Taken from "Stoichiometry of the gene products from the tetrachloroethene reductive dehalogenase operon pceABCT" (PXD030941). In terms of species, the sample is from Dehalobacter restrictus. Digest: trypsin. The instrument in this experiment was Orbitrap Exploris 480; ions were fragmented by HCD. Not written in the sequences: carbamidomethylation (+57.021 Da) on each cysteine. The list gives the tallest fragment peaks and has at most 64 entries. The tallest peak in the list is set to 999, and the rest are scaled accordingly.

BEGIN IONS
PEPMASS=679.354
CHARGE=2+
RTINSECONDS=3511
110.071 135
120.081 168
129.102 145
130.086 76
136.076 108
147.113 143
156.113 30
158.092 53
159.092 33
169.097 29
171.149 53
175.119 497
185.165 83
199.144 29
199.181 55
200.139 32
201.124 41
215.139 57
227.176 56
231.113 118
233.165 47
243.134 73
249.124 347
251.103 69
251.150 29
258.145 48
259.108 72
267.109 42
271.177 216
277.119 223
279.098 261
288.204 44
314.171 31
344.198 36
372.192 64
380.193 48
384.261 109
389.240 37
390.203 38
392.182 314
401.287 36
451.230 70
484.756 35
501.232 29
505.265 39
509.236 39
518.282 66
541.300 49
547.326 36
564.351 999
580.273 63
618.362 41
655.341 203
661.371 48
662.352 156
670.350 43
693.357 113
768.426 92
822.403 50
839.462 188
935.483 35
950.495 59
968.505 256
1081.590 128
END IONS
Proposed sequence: EFIEAIHELEK
Posterior probability: 50%
Alternative assignments: EFIEALHELEK, 50%
These differ only by I and L, which have the same mass.
Assignments, taking the likeliest candidate: 249.124 [a2]; 968.505 [y8]; 277.119 [b2]; 655.341 [y5]; 839.462 [y7]; 120.081 [immonium F]; 129.102 [y1-H2O]; 147.113 [y1]; 110.071 [immonium H]; 1081.590 [y9]; 768.426 [y6]; 130.086 [y1-NH3]; 259.108 [b2-H2O]; 451.230 [EAIH internal]; 518.282 [y4]; 372.192 [b3-H2O]; 950.495 [y8-H2O]; 541.300 [y9 2+]; 380.193 [IHE internal]; 258.145 [y2-H2O]; 670.350 [p-H2O 2+]; 509.236 [HELE internal]; 390.203 [b3]; 389.240 [y3]; 484.756 [y8 2+]; 314.171 [IEA internal]; 501.232 [b4-H2O]